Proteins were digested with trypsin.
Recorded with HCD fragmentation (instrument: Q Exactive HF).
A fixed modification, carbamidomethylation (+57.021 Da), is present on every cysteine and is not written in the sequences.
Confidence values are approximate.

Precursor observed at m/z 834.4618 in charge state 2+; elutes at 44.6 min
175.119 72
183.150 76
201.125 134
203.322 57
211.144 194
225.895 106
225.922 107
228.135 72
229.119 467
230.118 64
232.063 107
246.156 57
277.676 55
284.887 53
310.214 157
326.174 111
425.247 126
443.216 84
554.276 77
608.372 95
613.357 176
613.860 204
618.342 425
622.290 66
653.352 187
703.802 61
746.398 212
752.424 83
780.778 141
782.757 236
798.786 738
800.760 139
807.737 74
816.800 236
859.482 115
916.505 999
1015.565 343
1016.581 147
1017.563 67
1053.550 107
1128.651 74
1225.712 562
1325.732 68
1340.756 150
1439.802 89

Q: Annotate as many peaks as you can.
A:
175.12	y1
183.15	int PL-28
201.13	a2
211.14	int PL
229.12	b2
246.16	y2
310.21	int PLV
326.17	int DPL
443.22	b4
613.36	y11(2+)
613.86	y11(2+) M+1
618.34	y5
653.35	b6
746.40	y6
752.42	b7
859.48	y7
916.51	y8
1015.57	y9
1128.65	y10
1225.71	y11
1340.76	y12
1439.80	y13

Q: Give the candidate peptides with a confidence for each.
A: VEVDPLVGLQPFQAR (99%)

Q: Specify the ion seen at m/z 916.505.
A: The peak at m/z 916.505 belongs to y8, i.e. the last 8 residues (GLQPFQAR), charge 1+.

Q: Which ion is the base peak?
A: Peak at m/z 916.505, assigned y8: the last 8 residues (GLQPFQAR), charge 1+.

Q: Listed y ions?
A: y1, y2, y5, y6, y7, y8, y9, y10, y11, y12 and y13.